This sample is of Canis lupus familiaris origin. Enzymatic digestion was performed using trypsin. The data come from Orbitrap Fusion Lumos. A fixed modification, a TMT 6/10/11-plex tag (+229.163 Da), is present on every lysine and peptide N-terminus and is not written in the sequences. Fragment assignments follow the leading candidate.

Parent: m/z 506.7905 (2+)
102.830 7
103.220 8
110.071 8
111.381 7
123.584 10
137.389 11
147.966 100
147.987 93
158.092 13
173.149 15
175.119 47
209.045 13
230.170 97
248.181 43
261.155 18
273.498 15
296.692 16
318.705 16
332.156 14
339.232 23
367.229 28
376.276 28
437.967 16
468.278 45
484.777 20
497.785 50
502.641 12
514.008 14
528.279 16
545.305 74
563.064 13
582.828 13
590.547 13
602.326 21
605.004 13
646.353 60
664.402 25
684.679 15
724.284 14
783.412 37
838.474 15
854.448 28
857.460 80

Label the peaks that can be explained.
mz,ion
110.071,imm(H)
158.092,y1-NH3
175.119,y1
230.170,cleaved tag
332.156,y3-NH3
339.232,a1
367.229,b1
468.278,b2
497.785,parent-H2O^2
528.279,y5-NH3
545.305,y5
646.353,y6
664.402,b4

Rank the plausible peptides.
#1 HTPVSSR | 85%